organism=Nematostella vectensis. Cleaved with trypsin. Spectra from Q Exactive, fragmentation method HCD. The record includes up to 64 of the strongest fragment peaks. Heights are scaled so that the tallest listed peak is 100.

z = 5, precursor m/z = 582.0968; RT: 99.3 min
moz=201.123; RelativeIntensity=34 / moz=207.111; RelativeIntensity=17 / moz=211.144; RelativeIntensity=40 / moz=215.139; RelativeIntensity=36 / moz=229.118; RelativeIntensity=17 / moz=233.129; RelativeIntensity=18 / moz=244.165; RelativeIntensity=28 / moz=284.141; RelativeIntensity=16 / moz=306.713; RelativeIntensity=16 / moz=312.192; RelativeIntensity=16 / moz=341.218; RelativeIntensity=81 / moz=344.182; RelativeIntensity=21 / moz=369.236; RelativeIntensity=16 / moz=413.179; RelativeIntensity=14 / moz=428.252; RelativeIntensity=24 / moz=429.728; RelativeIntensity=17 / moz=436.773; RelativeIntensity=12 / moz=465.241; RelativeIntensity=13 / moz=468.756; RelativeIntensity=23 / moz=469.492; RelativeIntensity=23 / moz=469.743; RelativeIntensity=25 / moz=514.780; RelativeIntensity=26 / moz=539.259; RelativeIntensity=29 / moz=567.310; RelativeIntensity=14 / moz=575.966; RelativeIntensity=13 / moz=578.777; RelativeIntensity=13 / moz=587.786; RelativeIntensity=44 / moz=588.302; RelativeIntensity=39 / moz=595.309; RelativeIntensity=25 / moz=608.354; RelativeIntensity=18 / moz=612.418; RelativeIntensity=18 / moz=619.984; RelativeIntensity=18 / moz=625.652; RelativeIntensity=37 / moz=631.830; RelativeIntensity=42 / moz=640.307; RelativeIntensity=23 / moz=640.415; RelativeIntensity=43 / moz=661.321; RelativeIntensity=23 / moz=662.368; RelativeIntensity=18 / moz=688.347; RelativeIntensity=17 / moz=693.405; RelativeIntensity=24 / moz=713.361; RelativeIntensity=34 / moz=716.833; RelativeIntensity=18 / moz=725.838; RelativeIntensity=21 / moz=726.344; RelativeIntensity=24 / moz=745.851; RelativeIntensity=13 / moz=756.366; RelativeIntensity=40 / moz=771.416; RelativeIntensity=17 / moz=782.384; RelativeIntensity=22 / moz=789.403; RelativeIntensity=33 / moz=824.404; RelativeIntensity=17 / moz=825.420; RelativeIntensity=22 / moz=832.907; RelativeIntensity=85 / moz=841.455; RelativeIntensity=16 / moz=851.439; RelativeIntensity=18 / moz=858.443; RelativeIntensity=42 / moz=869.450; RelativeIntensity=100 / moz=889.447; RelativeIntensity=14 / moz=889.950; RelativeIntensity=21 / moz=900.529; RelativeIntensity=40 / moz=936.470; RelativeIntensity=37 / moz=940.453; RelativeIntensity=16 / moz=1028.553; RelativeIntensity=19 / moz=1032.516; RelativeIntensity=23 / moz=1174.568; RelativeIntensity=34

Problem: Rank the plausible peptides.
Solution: KTPWEGGLYPITLEFPHDYPHSPPK
Confidence: very high

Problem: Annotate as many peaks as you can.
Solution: 244.17 (y2), 341.22 (y3), 428.25 (y4), 662.37 (y6), 825.42 (y7), 940.45 (y8), 539.26 (y9^2), 1174.57 (y10), 587.79 (y10^2), 661.32 (y11^2), 725.84 (y12^2), 782.38 (y13^2), 832.91 (y14^2), 889.45 (y15^2), 625.65 (y16^3), 756.37 (b7), 869.45 (b8), 1032.52 (b9), 578.78 (y10-H2O^2), 716.83 (y12-H2O^2), 851.44 (b8-H2O), 858.44 (b15-NH3^2), 841.46 (a8), 211.14 (PI internal), 215.14 (IT internal), 284.14 (PW internal), 312.19 (PIT internal), 344.18 (TLE internal), 413.18 (PWE internal), 640.31 (PWEGGL internal), 726.34 (y12^2 M+1), 889.95 (y15^2 M+1)

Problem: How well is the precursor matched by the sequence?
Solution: The calculated m/z comes out at 582.0961, for an error of +1.3 ppm.

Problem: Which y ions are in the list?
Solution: y2, y3, y4, y6, y7, y8, y9, y10, y11, y12, y13, y14, y15 and y16.